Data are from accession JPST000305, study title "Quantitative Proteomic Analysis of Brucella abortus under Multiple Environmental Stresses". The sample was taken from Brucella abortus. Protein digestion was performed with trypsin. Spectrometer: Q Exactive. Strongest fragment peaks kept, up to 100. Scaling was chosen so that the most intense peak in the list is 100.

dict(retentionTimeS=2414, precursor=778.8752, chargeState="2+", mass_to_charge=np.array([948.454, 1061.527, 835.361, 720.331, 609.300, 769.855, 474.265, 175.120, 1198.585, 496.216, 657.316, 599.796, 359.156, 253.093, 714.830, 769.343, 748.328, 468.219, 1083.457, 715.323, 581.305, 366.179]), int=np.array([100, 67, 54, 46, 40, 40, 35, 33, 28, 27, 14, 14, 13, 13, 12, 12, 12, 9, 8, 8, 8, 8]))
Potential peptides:
1. KDDHLLDMDEVAR	0.99
Modified residues: none
Formula: C64H105N19O24S
Precursor mass error: +3.7 ppm
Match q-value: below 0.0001
Protein match: Serine hydroxymethyltransferase (glyA, Q57DY5)
Position in protein: 161-173
Protein's organism: Brucella abortus
Observed mass: 1555.736 Da
Order taken from the database: M8-D9, E10-A12
Marked peaks: 175.120: y1+ | 474.265: y4+ | 720.331: y6+ | 835.361: y7+ | 948.454: y8+ | 1061.527: y9+ | 1198.585: y10+ | 599.796: y10++ | 657.316: y11++ | 714.830: y12++ | 359.156: b3+ | 496.216: b4+ | 609.300: b5+ | 1083.457: b9+ | 468.219: a4+ | 581.305: a5+ | 769.855: p-H2O++ | 253.093: internal DH | 366.179: internal DHL